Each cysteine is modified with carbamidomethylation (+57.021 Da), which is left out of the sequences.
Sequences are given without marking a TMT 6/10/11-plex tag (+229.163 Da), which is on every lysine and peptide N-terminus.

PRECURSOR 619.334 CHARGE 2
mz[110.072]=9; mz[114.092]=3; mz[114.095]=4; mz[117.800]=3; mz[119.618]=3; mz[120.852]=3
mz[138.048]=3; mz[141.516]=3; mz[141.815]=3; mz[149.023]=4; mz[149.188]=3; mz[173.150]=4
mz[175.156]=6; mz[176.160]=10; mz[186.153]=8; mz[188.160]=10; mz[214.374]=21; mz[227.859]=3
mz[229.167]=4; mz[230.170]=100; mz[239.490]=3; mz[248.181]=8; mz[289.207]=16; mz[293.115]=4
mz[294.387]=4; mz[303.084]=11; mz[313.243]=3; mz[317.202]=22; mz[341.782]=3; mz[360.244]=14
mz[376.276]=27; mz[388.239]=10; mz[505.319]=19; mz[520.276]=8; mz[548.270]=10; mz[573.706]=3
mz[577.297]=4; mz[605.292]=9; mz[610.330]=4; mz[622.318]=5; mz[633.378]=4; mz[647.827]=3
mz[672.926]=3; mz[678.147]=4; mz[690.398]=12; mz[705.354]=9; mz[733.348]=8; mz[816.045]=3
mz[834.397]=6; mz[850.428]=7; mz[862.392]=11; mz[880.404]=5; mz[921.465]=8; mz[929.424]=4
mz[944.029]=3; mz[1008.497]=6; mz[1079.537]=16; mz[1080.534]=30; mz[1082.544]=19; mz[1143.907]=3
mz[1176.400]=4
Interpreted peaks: 376.276 is y1 +K, 505.319 is y2 +E, 633.378 is y3 +Q, 690.398 is y4 +G, 850.428 is y5 +C, 921.465 is y6 +A, 317.202 is b1 +S, 388.239 is b2 +A, 548.270 is b3 +C, 605.292 is b4 +G, 733.348 is b5 +Q, 862.392 is b6 +E, 289.207 is a1, 360.244 is a2, 520.276 is a3, 577.297 is a4, 705.354 is a5, 834.397 is a6, 610.330 is prec-H2O²⁺, 230.170 is cleaved tag
Proposed peptides:
1. SACGQEK (near certain)
Formula: C45[13C]8H90N12[15N]2O17S
Calculated monoisotopic mass: 1236.6538 Da
Explained intensity: 55%
Bond coverage: 6 of 6
Species: Plasmodium falciparum
Residues whose order the peaks leave open: none

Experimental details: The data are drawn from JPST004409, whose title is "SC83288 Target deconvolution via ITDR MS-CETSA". The sample was prepared from Plasmodium falciparum. Sample conditions: run type: fraction series; material: live cells; treatment: SC83288 dose series and vehicle (DMSO); thermal challenge temperature: 37 °C; TMT channels: 10-point SC83288 concentration range and DMSO; fraction: 8. The protein sample was treated with trypsin for digestion. Fragmentation: HCD; instrument: Q Exactive.